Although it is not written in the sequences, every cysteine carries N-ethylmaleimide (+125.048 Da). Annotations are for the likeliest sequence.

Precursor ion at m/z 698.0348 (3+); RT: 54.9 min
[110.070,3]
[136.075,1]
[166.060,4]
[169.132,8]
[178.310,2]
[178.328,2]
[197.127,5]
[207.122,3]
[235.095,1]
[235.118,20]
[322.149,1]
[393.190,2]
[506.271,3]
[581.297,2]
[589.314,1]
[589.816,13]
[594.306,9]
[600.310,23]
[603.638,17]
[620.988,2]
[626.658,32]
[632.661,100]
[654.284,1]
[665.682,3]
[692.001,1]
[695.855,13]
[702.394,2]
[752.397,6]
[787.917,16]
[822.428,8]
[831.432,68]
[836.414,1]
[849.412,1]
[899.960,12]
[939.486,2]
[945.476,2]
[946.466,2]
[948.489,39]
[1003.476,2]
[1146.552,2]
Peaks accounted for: 110.070 = immonium H, 136.075 = immonium Y, 169.132 = a_2, 197.127 = b_2, 207.122 = int PH-CO, 235.118 = int PH, 322.149 = int PHS, 393.190 = int PHSA, 506.271 = int PHSAI, 581.297 = y_9-NH3^2+, 589.314 = b_6, 589.816 = y_9^2+, 600.310 = y_15^3+, 632.661 = y_16^3+, 665.682 = y_17^3+, 695.855 = y_11^2+, 702.394 = b_7, 752.397 = y_12^2+, 787.917 = y_13^2+, 822.428 = y_14-H2O^2+, 831.432 = y_14^2+, 899.960 = y_15^2+, 939.486 = y_16-H2O^2+, 948.489 = y_16^2+
Plausible peptides:
- PVPHSAIPDNYREILQSR, 90%
Modified residues: none | Elemental formula: C92H146N28O28 | Explained intensity: 81% | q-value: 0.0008 | From protein: FGENESH: predicted gene_3.195 protein (FGENESH: predicted gene_3.195, A0A0K3CAJ1) | Location: 2-19

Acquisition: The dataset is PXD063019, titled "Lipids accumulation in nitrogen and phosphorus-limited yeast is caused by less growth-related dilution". The study covers Yarrowia lipolytica and Rhodotorula toruloides. Sample details: strain: IFO0880; material: cells; method: label-free data-dependent acquisition, Orbitrap Fusion Lumos. The protein sample was treated with trypsin for digestion. Fragmentation was carried out by HCD.